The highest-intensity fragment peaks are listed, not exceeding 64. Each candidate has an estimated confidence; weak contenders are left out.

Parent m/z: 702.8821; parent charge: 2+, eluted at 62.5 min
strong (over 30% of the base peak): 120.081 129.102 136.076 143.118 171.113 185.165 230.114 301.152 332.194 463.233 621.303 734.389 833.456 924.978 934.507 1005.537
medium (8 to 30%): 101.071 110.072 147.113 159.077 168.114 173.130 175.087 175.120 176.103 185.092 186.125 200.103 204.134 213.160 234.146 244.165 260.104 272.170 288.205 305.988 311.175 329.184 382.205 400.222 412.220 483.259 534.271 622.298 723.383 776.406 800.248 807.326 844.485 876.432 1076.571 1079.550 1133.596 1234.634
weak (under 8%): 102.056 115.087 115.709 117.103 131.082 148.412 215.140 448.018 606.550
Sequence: AVTGAATVISAMGAGK (99%)
Modified residues: none | Formula: C59H105N17O20S | Theoretical neutral mass: 1403.7442 Da | Cleavages seen: 13 of 15 | Taxon: Clostridioides difficile | Specificity: one end was not made by the enzyme | Residues the ladder does not order: A1-V2, G13-A14
Identified fragments: y1-H2O at 129.102; internal TG-CO at 131.082; a2 at 143.118; y1 at 147.113; internal TG at 159.077; b2 at 171.113; internal VI-CO at 185.165; y2-H2O at 186.125; internal GAA at 200.103; y2 at 204.134; internal VI at 213.160; internal TGA at 230.114; a3 at 244.165; internal AMG at 260.104; internal TGAA at 301.152; b4-H2O at 311.175; b4 at 329.184; y4 at 332.194; b5-H2O at 382.205; b5 at 400.222; y5 at 463.233; y6 at 534.271; y7 at 621.303; y8 at 734.389; y9 at 833.456; y10 at 934.507; y11 at 1005.537; y12 at 1076.571; y13 at 1133.596; y14 at 1234.634

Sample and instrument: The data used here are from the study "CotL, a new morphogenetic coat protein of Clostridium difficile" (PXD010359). The specimen is from Clostridioides difficile 630. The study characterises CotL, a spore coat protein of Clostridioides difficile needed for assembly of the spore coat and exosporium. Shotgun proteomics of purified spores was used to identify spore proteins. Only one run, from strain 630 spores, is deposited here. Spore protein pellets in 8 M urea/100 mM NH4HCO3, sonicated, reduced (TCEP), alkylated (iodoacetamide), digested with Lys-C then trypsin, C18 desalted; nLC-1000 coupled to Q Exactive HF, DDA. Sample details: strain: 630; material: spores; extract: total spore proteins, urea 8 M. Proteins were subjected to digestion with trypsin. MS/MS on Q Exactive HF, fragmentation by HCD.